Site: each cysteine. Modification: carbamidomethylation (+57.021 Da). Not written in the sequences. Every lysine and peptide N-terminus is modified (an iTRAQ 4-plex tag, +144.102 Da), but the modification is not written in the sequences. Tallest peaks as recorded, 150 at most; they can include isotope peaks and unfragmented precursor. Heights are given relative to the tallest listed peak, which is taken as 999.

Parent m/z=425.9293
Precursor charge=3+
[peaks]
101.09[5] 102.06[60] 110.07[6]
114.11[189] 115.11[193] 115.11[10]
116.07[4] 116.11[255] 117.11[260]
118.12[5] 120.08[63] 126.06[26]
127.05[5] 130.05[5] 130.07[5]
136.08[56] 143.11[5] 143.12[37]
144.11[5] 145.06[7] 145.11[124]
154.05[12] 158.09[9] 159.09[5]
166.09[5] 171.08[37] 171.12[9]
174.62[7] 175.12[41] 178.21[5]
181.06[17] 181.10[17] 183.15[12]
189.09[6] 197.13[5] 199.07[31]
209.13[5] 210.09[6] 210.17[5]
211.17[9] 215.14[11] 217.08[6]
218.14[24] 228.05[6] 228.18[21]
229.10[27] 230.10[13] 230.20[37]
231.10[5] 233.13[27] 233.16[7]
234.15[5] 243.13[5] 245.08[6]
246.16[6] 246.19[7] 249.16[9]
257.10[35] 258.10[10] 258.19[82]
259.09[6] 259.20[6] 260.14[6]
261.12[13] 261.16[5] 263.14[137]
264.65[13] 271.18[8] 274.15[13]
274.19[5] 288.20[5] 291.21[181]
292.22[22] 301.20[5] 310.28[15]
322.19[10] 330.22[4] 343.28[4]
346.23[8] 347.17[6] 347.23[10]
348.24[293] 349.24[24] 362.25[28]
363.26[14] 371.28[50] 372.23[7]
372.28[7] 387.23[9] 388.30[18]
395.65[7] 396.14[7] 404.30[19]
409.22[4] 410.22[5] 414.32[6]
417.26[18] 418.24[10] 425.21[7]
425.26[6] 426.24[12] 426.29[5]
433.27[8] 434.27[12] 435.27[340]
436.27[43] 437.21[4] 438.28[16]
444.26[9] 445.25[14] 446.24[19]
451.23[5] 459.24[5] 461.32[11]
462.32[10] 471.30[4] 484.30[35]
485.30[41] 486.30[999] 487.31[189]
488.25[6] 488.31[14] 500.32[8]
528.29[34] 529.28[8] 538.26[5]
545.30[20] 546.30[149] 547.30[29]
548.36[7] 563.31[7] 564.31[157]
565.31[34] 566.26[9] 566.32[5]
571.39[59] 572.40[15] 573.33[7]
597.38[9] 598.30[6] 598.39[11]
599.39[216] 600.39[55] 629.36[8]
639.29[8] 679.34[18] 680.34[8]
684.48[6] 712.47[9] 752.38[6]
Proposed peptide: ILDLIESGK
Confidence: very high
Modifications: only the fixed ones | Elemental formula: C52[13C]6H102N12[15N]2O17 | Calculated mass: 1274.7689 Da | Source protein: Aldehyde dehydrogenase 1A1 (Aldh1a1, P24549) | Species: Mus musculus | Neutral mass: 1274.766 Da
Fragment assignments: {"102.06": "imm E", "114.11": "reporter ion", "115.11": "reporter ion", "115.11": "reporter ion", "116.11": "reporter ion", "117.11": "reporter ion", "118.12": "reporter ion+i", "127.05": "SG-H2O internal", "145.06": "SG internal", "145.11": "whole tag", "174.62": "y2²⁺", "189.09": "ES-CO internal", "199.07": "ES-H2O internal", "209.13": "y3-H2O²⁺", "215.14": "IE-CO internal", "217.08": "ES internal", "218.14": "y3²⁺", "230.20": "a1", "243.13": "IE internal", "258.19": "b1", "259.20": "b1+i", "274.19": "y1-NH3", "291.21": "y1", "292.22": "y1+i", "330.22": "y2-H2O", "343.28": "a2", "348.24": "y2", "349.24": "y2+i", "371.28": "b2", "372.28": "b2+i", "417.26": "y3-H2O", "418.24": "y3-NH3", "435.27": "y3", "436.27": "y3+i", "486.30": "b3", "487.31": "b3+i", "488.31": "b3+2i", "546.30": "y4-H2O", "547.30": "y4-H2O+i", "564.31": "y4", "565.31": "y4+i", "566.32": "y4+2i", "571.39": "a4", "572.40": "a4+i", "599.39": "b4", "600.39": "b4+i", "684.48": "a5", "712.47": "b5"}

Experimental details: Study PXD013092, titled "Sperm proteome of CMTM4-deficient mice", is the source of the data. The sample was obtained from Mus musculus. Sample details: material: sperm; itraq mix: Cmtm4 knockout and wild type. Protease: trypsin. Acquisition instrument: Q Exactive.